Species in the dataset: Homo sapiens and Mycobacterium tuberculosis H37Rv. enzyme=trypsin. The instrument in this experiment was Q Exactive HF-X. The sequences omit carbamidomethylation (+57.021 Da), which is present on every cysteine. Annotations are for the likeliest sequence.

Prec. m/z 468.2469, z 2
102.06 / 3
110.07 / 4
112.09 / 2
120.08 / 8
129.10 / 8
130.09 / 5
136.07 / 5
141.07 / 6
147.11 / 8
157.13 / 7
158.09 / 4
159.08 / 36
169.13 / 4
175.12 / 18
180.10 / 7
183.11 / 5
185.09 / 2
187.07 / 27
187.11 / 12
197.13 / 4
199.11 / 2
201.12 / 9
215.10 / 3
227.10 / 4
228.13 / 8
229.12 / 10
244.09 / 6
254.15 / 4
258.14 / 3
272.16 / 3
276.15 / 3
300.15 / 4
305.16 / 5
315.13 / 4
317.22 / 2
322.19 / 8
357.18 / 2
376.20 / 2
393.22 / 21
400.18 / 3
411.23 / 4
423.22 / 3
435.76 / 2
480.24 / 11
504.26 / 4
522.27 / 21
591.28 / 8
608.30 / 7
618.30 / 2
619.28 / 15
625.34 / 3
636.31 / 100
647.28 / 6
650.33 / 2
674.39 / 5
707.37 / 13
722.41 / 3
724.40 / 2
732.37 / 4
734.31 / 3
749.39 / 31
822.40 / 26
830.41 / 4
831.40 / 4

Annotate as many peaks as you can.
147.11: y1, 276.15: y2, 423.22: y3, 480.24: y4, 608.30: y5, 707.37: y6, 822.40: y7, 229.12: b2, 129.10: y1-H2O, 130.09: y1-NH3, 258.14: y2-H2O, 591.28: y5-NH3, 201.12: a2, 400.18: DVQG internal, 102.06: imm E, 120.08: imm F

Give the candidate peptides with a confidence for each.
{"IDVQGFEK": "99%"}

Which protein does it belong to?
Conserved protein (Rv1513, P71792, Mycobacterium tuberculosis), residues 162 to 169.

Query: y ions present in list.
y1, y2, y3, y4, y5, y6 and y7.

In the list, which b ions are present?
b2.

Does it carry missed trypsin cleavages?
There are none.